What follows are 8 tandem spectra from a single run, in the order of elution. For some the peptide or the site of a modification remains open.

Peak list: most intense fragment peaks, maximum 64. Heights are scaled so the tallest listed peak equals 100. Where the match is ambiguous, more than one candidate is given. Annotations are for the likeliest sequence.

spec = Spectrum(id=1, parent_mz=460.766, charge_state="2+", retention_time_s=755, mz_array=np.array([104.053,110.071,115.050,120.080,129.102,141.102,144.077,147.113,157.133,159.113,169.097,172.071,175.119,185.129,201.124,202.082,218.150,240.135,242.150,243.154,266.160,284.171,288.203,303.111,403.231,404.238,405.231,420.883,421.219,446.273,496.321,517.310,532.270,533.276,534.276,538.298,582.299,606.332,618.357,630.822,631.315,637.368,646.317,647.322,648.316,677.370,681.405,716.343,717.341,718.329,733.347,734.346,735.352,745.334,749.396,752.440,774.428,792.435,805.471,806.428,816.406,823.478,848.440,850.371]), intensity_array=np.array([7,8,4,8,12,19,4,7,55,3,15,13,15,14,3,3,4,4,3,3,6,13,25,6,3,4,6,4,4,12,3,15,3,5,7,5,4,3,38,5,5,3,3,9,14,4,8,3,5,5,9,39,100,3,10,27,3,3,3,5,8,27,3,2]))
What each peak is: 147.113 [y1 +K], 284.171 [y2 +H], 496.321 [y4 +LV], 681.405 [y6 +GQ], 752.440 [y7 +A], 823.478 [y8 +A], 169.097 [b2 +PA], 240.135 [b3 +A], 538.298 [b6 +GQL], 637.368 [b7 +V], 774.428 [b8 +H], 129.102 [y1-H2O], 266.160 [y2-H2O], 141.102 [a2], 110.071 [immonium H]
Sequences that fit: {"PAAGQLVHK": "90%"}

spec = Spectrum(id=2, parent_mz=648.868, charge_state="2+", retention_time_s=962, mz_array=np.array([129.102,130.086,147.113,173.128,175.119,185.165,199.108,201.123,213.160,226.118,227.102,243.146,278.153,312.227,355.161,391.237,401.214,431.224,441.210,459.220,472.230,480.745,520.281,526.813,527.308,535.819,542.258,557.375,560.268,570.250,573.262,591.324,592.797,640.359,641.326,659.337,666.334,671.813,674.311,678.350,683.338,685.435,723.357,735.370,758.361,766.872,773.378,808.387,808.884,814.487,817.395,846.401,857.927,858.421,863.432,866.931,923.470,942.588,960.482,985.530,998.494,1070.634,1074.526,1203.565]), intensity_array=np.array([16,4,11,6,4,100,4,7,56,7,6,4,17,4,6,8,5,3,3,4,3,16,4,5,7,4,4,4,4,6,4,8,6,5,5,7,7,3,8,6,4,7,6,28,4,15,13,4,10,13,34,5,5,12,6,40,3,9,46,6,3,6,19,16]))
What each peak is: 175.119 [y1 +R], 557.375 [y5], 685.435 [y6 +Q], 1070.634 [y9 +QKE], 535.819 [y9(2+)], 227.102 [b2 +PE], 355.161 [b3 +Q], 526.813 [y9-H2O(2+)], 527.308 [y9-NH3(2+)], 199.108 [a2], 640.359 [parent-NH3(2+)]
Sequences that fit: {"PEQKEQAVVIR": "85%", "anything else": "15%"}

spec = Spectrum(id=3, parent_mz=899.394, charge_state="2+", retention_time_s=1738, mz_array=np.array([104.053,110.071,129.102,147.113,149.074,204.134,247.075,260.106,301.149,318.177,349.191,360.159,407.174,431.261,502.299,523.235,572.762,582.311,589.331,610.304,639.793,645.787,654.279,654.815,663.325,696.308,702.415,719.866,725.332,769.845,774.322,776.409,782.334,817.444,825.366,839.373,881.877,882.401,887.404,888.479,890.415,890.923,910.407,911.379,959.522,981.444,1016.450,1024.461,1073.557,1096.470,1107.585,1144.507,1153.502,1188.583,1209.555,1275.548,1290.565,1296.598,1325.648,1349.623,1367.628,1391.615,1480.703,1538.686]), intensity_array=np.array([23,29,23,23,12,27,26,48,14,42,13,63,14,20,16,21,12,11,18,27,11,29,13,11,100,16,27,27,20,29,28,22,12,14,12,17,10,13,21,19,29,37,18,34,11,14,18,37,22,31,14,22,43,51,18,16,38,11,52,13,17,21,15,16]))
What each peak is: 147.113 [y1 +K], 349.191 [y3 +CV], 523.235 [y4 +C(pam)], 654.279 [y5 +M], 782.334 [y6 +Q], 911.379 [y7 +E], 1024.461 [y8 +I], 1153.502 [y9 +E], 1290.565 [y10 +H], 645.787 [y10(2+)], 1391.615 [y11 +T], 696.308 [y11(2+)], 1538.686 [y12 +F], 769.845 [y12(2+)], 260.106 [b2 +MQ], 407.174 [b3 +F], 774.322 [b6 +THE], 887.404 [b7 +I], 1016.450 [b8 +E], 1144.507 [b9 +Q], 572.762 [b9(2+)], 1275.548 [b10 +M], 129.102 [y1-H2O], 825.366 [y13-NH3(2+)], 104.053 [immonium M], 110.071 [immonium H]
Sequences that fit: {"MQFTHEIEQMC(pam)CVK": "90%"}

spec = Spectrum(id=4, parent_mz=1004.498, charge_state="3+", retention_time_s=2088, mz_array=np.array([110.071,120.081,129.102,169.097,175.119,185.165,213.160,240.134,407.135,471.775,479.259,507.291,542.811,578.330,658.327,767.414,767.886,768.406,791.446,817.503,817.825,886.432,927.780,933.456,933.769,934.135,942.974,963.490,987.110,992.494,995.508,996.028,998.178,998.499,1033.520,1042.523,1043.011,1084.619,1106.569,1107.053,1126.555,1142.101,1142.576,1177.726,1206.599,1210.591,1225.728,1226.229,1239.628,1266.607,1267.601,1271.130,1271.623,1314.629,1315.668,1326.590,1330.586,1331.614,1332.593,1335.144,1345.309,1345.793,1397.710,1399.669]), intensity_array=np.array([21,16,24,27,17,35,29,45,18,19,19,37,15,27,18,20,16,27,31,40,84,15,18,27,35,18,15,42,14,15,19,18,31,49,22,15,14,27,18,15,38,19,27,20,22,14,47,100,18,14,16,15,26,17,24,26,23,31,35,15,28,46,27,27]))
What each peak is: 175.119 [y1 +R], 791.446 [y7], 963.490 [y9 +GD], 1126.555 [y10 +Y], 1239.628 [y11 +L], 1397.710 [y13 +GT], 767.886 [y14(2+) +H], 1042.523 [y19(2+)], 1106.569 [y20(2+) +K], 1206.599 [y22(2+) +EA], 1271.130 [y23(2+) +E], 1335.144 [y24(2+) +Q], 1399.669 [y25(2+) +E], 933.456 [y25(3+)], 213.160 [b2 +LV], 886.432 [b16(2+)], 942.974 [b17(2+) +L], 1033.520 [y19-H2O(2+)], 185.165 [a2], 998.178 [parent-H2O(3+)], 998.499 [parent-NH3(3+)], 110.071 [immonium H], 120.081 [immonium F], 1271.623 [y23(2+) 13C]
Sequences that fit: {"LVEQEEAKTSVFDHGTLYGDGIFEGIR at M+1": "99%"}

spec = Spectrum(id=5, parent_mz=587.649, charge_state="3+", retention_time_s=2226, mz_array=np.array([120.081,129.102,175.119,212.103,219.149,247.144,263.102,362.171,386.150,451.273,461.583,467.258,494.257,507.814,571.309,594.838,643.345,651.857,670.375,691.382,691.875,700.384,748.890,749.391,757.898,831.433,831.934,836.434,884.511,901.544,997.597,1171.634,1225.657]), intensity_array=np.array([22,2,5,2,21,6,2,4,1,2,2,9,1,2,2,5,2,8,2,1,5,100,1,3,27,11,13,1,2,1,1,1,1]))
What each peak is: 175.119 [y1 +R], 901.544 [y7], 451.273 [y7(2+)], 507.814 [y8(2+) +L], 594.838 [y9(2+) +C(pam)], 651.857 [y10(2+) +N], 700.384 [y11(2+) +P], 467.258 [y11(3+)], 757.898 [y12(2+) +D], 831.433 [y13(2+) +F], 247.144 [b2 +VF], 362.171 [b3 +D], 571.309 [y4-NH3], 670.375 [y5-NH3], 884.511 [y7-NH3], 997.597 [y8-NH3], 1171.634 [y9-NH3], 643.345 [y10-NH3(2+)], 691.382 [y11-H2O(2+)], 691.875 [y11-NH3(2+)], 748.890 [y12-H2O(2+)], 749.391 [y12-NH3(2+)], 219.149 [a2], 212.103 [int. PN], 263.102 [int. FD], 386.150 [int. PNC(pam)], 120.081 [immonium F], 831.934 [y13(2+) 13C]
Sequences that fit: {"VFDPNC(pam)LTIVWARR": "90%"}

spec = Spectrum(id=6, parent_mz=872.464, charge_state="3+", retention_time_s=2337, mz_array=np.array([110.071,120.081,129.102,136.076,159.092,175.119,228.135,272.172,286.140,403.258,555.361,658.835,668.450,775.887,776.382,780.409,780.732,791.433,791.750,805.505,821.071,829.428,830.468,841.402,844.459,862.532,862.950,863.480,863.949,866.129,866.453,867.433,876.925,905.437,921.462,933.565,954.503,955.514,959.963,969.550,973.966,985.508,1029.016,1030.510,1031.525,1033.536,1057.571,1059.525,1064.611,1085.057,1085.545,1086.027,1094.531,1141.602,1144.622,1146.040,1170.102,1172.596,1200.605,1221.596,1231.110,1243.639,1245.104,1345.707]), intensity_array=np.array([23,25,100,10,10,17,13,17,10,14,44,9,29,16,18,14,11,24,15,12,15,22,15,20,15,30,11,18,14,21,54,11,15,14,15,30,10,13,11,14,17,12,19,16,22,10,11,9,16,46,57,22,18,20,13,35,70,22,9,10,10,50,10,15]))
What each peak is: 175.119 [y1 +R], 272.172 [y2 +P], 555.361 [y5 +GLI], 668.450 [y6 +L], 805.505 [y7 +H], 403.258 [y7(2+)], 862.532 [y8 +G], 933.565 [y9 +A], 1064.611 [y10 +M], 863.480 [y16(2+)], 1085.057 [y20(2+)], 1141.602 [y21(2+) +I], 1170.102 [y22(2+) +G], 780.409 [y22(3+)], 1243.639 [y23(2+) +F], 829.428 [y23(3+)], 658.835 [b12(2+)], 775.887 [b14(2+) +SF], 841.402 [b15(2+) +M], 876.925 [b16(2+) +A], 905.437 [b17(2+) +G], 973.966 [b18(2+) +H], 1030.510 [b19(2+) +L], 866.129 [parent-H2O(3+)], 866.453 [parent-NH3(3+)], 228.135 [int. GIG], 110.071 [immonium H], 120.081 [immonium F], 776.382 [b14(2+) 13C]
Sequences that fit: {"KFGIGEQEREAASFMAGHLGLIPR at M+1": "99%"}

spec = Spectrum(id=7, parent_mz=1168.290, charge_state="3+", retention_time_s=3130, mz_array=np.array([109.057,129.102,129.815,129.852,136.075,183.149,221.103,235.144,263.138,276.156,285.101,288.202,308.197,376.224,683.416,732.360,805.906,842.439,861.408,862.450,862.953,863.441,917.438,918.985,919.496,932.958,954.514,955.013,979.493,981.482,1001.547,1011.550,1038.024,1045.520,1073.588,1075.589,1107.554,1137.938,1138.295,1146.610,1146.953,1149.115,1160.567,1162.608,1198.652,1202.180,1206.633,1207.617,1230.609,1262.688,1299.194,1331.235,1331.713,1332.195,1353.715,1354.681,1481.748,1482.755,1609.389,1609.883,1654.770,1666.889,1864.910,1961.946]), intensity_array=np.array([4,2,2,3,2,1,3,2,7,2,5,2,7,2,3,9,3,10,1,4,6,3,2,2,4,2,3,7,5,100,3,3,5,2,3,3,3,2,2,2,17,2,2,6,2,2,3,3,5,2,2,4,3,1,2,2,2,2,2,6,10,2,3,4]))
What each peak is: 288.202 [y2 +LR], 842.439 [y7], 979.493 [y8 +H], 1107.554 [y9 +Q], 1206.633 [y10 +V], 1353.715 [y11 +F], 1481.748 [y12 +Q], 1609.883 [y27(2+)], 1073.588 [y27(3+)], 285.101 [b2 +M(ox)H], 1482.755 [b12], 862.953 [b14(2+) +Q(deam)L], 919.496 [b15(2+) +I], 955.013 [b16(2+) +A], 1011.550 [b17(2+) +L], 1075.589 [b18(2+) +Q], 1149.115 [b19(2+) +F], 1198.652 [b20(2+) +V], 1262.688 [b21(2+) +Q], 1331.235 [b22(2+) +H], 732.360 [y12-H2O(2+)], 221.103 [b2-CH4SO], 1146.953 [parent-CH4SO(3+)], 1162.608 [parent-NH3(3+)], 136.075 [immonium Y]
Sequences that fit: {"M(ox)HPAVEQIRQYLQ(deam)LIALQFVQHPEQAELR": "30%", "M(ox)HPAVEQIRQ(deam)YLQLIALQFVQHPEQAELR": "20%", "M(ox)HPAVEQ(deam)IRQYLQLIALQFVQHPEQAELR": "20%", "anything else": "30%"}

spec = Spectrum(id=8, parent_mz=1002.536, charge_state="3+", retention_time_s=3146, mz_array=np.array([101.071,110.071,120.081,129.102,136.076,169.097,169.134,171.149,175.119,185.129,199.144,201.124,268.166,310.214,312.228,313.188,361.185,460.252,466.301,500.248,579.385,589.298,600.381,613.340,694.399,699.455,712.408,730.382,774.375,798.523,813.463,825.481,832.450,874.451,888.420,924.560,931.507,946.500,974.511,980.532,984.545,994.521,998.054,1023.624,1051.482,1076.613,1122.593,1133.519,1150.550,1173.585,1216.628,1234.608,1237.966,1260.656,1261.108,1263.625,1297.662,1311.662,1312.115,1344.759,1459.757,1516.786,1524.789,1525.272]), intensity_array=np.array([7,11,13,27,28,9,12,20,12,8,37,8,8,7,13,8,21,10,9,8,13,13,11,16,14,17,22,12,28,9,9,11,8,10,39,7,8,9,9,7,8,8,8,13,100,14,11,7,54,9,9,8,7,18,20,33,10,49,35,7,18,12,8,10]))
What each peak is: 175.119 [y1 +R], 361.185 [y3 +GE], 460.252 [y4 +V], 589.298 [y5 +E], 774.375 [y7 +GQ], 888.420 [y8 +N], 1051.482 [y9 +Y], 1150.550 [y10 +V], 1263.625 [y11 +L], 1459.757 [y13 +PV], 730.382 [y13(2+)], 1516.786 [y14 +G], 199.144 [b2 +VV], 312.228 [b3 +L], 579.385 [b6 +PAV], 924.560 [b9 +MTL], 1023.624 [b10 +V], 1344.759 [b13 +YAS], 1133.519 [y10-NH3], 171.149 [a2], 169.097 [int. PA], 268.166 [int. PAV], 310.214 [int. VLP], 613.340 [int. PAVMTL], 101.071 [immonium Q], 136.076 [immonium Y]
Sequences that fit: {"VVLPAVMTLVYASGSGPVLVYNGQEVGER at M+1": "99%"}

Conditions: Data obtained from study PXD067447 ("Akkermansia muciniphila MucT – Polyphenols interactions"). Sampled organism(s): Akkermansia muciniphila ATCC BAA-835. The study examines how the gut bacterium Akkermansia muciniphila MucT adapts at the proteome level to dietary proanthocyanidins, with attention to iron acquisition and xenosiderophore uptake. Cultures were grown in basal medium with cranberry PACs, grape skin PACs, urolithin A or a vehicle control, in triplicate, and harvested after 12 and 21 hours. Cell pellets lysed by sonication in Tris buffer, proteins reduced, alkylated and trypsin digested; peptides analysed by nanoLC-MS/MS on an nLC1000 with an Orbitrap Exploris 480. Proteins were subjected to digestion with trypsin. Instrument: Orbitrap Exploris 480, HCD.